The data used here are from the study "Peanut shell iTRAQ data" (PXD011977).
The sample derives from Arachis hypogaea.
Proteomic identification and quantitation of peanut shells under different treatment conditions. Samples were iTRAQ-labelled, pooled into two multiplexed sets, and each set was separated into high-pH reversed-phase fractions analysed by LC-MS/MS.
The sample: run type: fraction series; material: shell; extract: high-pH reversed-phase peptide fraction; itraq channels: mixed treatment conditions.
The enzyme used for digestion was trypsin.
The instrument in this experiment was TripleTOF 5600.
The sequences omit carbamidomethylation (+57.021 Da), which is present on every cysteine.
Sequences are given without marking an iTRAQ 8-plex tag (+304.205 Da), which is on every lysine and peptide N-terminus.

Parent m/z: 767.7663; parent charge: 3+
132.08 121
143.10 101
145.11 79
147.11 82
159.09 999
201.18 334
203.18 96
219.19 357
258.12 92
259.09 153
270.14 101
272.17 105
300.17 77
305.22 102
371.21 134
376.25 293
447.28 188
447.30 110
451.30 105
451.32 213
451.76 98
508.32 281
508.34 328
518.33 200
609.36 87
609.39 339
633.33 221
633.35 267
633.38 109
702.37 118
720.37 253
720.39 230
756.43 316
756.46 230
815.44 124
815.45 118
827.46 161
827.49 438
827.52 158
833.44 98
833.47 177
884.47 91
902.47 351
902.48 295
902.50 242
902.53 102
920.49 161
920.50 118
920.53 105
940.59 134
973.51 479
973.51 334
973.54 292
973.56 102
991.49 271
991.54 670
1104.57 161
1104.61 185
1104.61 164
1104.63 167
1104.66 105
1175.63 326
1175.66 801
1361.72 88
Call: AAADSLSALAWIAFTGK, 99%
Formula: C92[13C]14H169N25[15N]2O29
Calculated monoisotopic mass: 2300.2990 Da
Mass error: -9.5 ppm
Share of listed intensity explained: 50%
Backbone bonds with an ion: 16 of 16
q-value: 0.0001
Neutral mass: 2300.277 Da
Order not shown by the fragments: none
Peak assignments:
* 159.09 = imm(W)
* 300.17 = int WI
* 305.22 = cleaved tag
* 371.21 = int LAW
* 376.25 = b1+
* 447.28 = b2+
* 451.32 = y1+
* 508.34 = y2+
* 518.33 = b3+
* 609.39 = y3+
* 633.35 = b4+
* 702.37 = b5-H2O+
* 720.39 = b5+
* 756.46 = y4+
* 815.45 = b6-H2O+
* 827.49 = y5+
* 833.47 = b6+
* 902.48 = b7-H2O+
* 920.50 = b7+
* 940.59 = y6+
* 973.54 = b8-H2O+
* 991.54 = b8+
* 1104.61 = b9+
* 1175.66 = b10+
* 1361.72 = b11+